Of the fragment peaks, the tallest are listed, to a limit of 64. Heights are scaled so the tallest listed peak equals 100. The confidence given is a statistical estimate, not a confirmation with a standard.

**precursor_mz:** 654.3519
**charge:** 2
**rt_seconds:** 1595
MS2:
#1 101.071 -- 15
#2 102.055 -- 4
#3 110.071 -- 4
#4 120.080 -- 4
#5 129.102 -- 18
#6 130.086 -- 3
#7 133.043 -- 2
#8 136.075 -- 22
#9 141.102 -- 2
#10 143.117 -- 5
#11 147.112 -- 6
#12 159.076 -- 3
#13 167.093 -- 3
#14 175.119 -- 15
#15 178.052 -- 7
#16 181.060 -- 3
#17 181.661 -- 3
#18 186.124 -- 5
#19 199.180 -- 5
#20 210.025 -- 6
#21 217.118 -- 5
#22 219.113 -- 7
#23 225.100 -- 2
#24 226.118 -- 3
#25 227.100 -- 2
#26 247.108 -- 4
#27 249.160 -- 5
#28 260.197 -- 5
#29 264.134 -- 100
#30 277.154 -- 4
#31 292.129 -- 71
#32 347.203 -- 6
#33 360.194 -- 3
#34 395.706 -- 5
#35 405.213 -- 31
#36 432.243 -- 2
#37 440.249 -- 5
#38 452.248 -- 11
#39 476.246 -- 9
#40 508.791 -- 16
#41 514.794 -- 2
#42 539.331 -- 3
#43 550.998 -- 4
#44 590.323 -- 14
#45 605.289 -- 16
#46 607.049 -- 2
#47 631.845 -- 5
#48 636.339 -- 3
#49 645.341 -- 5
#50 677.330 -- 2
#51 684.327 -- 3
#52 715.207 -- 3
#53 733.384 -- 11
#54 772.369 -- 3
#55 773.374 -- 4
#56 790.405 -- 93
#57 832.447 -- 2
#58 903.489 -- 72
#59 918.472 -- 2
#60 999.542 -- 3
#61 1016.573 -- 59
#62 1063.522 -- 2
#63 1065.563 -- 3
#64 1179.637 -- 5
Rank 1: (+57.02)-AYLLGKEEATR - 75%
Neutral mass: 1306.689 Da
Ion assignments:
- a1, 101.071
- imm. E, 102.055
- imm. Y, 136.075
- y1, 175.119
- int GK, 186.124
- int YL-CO, 249.160
- a2, 264.134
- int YL, 277.154
- b2, 292.129
- y3, 347.203
- y7++, 395.706
- b3, 405.213
- y8++, 452.248
- y4, 476.246
- y9++, 508.791
- y10++, 590.323
- y5, 605.289
- prec-H2O++, 645.341
- y6, 733.384
- y7-NH3, 773.374
- y7, 790.405
- y8, 903.489
- y9-NH3, 999.542
- y9, 1016.573
- y10, 1179.637

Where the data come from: The biological material was derived from Mus musculus. Experimental condition: material: keratinocytes; genotype: Cre-inducible TurboID-MAP3K1 transgenic. Protease: trypsin. Recorded with HCD fragmentation (instrument: Orbitrap Eclipse).